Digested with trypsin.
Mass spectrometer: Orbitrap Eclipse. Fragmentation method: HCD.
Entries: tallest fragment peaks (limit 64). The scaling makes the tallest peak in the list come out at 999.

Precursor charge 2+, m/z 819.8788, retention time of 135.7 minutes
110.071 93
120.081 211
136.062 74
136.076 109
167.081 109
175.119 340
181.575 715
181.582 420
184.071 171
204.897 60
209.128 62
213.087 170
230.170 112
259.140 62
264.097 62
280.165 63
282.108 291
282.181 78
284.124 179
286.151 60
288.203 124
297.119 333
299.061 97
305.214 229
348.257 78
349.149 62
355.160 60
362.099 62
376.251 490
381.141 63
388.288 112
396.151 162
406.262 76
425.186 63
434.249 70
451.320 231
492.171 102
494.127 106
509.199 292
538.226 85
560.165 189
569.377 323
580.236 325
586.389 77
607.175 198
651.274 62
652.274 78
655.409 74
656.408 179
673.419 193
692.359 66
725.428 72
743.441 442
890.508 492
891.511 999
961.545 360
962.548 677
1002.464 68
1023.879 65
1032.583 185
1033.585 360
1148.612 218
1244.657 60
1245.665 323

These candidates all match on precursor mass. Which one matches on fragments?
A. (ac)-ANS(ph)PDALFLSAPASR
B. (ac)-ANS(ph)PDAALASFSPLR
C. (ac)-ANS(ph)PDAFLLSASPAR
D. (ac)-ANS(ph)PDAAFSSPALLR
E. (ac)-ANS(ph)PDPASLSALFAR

D. Counting the matched b and y ions gives 5 for A, 7 for B, 5 for C, 10 for D and 4 for E.

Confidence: 99%
Fragment matches: 175.119 y1 | 288.203 y2 | 569.377 y5 | 656.408 y6 | 743.441 y7 | 890.508 y8 | 961.545 y9 | 1032.583 y10 | 1244.657 y12 | 607.175 b5 | 725.428 y7-18 | 297.119 b3-98 | 509.199 b5-98 | 580.236 b6-98 | 651.274 b7-98 | 282.181 internal PAL | 284.124 internal PDA | 355.160 internal PDAA | 494.127 internal NS(ph)PD | 120.081 immonium F